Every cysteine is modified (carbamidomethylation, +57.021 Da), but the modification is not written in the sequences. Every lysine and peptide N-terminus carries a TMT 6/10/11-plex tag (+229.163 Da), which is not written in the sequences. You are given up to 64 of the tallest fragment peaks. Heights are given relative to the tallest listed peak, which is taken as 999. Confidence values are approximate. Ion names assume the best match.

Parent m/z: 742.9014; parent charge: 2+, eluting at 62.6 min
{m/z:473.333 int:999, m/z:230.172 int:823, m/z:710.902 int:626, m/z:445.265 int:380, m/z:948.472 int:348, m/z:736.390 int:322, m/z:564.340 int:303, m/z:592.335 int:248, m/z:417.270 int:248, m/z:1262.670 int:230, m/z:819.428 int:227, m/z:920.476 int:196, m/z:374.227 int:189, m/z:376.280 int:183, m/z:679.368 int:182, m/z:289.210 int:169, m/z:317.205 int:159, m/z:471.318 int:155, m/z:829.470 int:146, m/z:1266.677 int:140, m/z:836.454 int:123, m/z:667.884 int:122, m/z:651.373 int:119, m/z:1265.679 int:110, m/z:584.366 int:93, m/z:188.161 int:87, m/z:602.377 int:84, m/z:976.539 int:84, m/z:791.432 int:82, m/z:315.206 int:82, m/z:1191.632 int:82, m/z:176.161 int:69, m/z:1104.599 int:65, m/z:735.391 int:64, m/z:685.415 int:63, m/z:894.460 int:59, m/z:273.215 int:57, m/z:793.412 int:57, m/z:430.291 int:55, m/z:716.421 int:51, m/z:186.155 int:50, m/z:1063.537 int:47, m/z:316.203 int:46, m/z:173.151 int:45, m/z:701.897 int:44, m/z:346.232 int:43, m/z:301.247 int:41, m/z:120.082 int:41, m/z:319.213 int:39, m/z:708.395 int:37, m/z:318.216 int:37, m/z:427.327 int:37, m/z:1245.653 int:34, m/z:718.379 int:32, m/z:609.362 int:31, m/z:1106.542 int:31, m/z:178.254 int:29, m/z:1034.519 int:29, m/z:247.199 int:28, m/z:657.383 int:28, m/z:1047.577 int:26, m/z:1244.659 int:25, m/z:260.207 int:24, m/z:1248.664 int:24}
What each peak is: y1 at 376.280, y2 at 473.333, y3 at 602.377, b1 at 317.205, b2 at 374.227, b3 at 445.265, b4 at 592.335, b5 at 679.368, b6 at 736.390, y3-H2O at 584.366, y4-CH4SO at 685.415, y6-CH4SO at 829.470, y7-CH4SO at 976.539, y8-CH4SO at 1047.577, y9-CH4SO at 1104.599, b6-H2O at 718.379, b7-CH4SO at 819.428, b8-CH4SO at 948.472, a1 at 289.210, a2 at 346.232, a3 at 417.270, a4 at 564.340, a5 at 651.373, a6 at 708.395, precursor-CH4SO²⁺ at 710.902, Imm-F at 120.082, whole tag at 230.172
Candidates:
* SGAFSGM(ox)EPK	0.99
Error: +9.1 ppm
Explained intensity: 71%
Bonds covered: 9 of 9
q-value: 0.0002
Order not fixed by the main ion series: none

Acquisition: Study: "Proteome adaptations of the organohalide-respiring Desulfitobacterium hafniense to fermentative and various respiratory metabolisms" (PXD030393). The sample under study is from Desulfitobacterium hafniense DCB-2. The sample: strain: DCB-2; material: cells; extract: OFF-Gel peptide fraction; fraction: 07. Digest: trypsin. The peptide ions were fragmented by HCD; the mass spectrometer was Orbitrap Fusion Lumos.